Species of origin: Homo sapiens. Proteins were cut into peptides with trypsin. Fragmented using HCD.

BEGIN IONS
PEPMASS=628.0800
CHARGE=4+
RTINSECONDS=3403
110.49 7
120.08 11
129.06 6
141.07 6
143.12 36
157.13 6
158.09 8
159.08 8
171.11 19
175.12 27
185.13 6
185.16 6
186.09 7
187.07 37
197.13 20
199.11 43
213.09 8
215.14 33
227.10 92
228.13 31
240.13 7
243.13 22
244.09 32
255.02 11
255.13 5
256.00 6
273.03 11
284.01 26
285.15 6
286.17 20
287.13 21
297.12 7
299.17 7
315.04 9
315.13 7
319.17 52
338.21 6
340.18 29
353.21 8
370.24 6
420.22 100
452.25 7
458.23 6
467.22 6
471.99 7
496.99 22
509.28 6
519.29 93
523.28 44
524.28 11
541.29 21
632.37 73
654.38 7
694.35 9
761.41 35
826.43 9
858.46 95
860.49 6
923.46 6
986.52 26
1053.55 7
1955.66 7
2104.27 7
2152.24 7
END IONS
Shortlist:
1) EIINAIDGIGGLGIGEGAPEIVTGSR with an M+1 precursor (strong, 90%)
Molecular formula: C108H182N30O38; Calculated monoisotopic mass: 2507.3231 Da; Bond coverage: 13 of 25; Protein's organism: Homo sapiens; Precursor neutral mass: 2508.291 Da (M+1 peak)
Peak assignments: 129.06 is internal GA, 141.07 is internal TG-H2O, 143.12 is internal GI-CO, 157.13 is internal AI-CO, 158.09 is y1-NH3+, 159.08 is internal TG, 171.11 is internal GI, 175.12 is y1+, 185.13 is internal AI, 186.09 is internal NA, 187.07 is internal GE, 199.11 is internal PE-CO, 215.14 is a2+, 227.10 is internal PE, 228.13 is internal IN, 243.13 is b2+, 244.09 is internal GEG, 285.15 is internal GIGG, 299.17 is internal INA, 315.13 is internal GEGA, 319.17 is y3+, 338.21 is b3-H2O+, 340.18 is internal PEI, 420.22 is y4+, 452.25 is b4-H2O+, 519.29 is y5+, 523.28 is b5-H2O+, 541.29 is b5+, 632.37 is y6+, 654.38 is b6+, 761.41 is y7+, 826.43 is b8+, 858.46 is y8+, 986.52 is y10+, 1053.55 is b11+